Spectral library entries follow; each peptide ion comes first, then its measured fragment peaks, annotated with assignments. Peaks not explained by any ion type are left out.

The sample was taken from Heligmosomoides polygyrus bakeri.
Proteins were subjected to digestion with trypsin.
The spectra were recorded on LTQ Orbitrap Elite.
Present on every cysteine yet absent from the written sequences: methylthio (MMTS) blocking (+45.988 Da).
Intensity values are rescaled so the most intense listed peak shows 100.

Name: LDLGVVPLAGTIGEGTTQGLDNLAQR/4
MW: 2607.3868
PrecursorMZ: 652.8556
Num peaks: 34
101.070 7 imm. Q
201.123 15 a2
229.117 32 b2
256.164 6 int GVV
282.181 8 int PLA
286.138 10 int DLG
303.177 15 y2
342.199 7 b3
369.246 8 int LGVV
374.214 51 y3
385.208 22 int DLGV
399.223 11 b4
440.252 7 int PLAGT
470.299 12 a5
487.299 16 y4
498.292 39 b5
507.772 8 y9^2+
569.366 8 a6
597.360 43 b6
601.341 34 y5
694.419 9 b7
699.338 11 y6-NH3
716.368 74 y6
721.361 10 y14-H2O^2+
730.358 16 y14^2+
807.501 12 b8
829.452 20 y7
869.453 8 y8-NH3
886.473 100 y8
997.509 19 y9-NH3
1014.529 27 y9
1036.603 9 b11
1115.579 16 y10
1273.645 8 y12
Match confidence: 0.99